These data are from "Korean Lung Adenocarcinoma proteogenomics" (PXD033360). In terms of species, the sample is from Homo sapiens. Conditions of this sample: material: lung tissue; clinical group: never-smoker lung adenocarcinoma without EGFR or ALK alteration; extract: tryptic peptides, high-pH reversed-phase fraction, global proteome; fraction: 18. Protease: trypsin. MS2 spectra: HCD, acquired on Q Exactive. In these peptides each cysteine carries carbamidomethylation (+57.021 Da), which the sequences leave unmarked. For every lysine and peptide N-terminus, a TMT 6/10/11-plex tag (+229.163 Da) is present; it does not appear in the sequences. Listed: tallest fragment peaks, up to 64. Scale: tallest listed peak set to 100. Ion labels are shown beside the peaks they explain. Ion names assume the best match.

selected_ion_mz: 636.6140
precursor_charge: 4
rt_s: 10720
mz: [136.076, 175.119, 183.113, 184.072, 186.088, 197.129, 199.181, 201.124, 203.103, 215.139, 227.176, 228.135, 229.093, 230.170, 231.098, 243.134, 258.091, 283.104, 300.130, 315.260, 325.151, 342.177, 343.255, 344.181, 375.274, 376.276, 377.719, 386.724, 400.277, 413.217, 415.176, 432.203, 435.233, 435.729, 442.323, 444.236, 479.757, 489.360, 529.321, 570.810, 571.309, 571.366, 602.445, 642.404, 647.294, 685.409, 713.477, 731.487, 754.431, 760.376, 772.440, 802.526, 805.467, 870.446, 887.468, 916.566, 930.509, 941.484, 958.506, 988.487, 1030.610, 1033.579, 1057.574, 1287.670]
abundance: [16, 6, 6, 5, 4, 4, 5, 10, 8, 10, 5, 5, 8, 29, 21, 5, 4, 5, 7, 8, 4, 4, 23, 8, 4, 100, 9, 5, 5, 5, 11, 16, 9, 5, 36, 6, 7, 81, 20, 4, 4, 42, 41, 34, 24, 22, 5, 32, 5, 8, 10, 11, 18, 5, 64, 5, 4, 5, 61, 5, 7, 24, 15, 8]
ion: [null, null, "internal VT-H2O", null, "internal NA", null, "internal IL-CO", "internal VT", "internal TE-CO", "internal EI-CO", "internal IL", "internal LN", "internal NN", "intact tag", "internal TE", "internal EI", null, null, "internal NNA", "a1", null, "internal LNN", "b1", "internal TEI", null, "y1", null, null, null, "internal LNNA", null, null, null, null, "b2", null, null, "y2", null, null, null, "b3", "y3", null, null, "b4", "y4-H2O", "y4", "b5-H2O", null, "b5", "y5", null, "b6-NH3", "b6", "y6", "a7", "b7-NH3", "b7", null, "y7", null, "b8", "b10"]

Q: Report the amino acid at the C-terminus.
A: Residue: lysine (K).

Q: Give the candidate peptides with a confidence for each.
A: IVENSDAVTEILNNAELLK
Assignment confidence: 99%
Runners-up: n/a
Likely also present: GLELYLDLLSQPCR (3+), giving 175.119 (y1), 400.277 (b2), 432.203 (y3), 529.321 (b3), 642.404 (b4), 647.294 (y5), 760.376 (y6), 805.467 (b5), 988.487 (y8), 1033.579 (b7)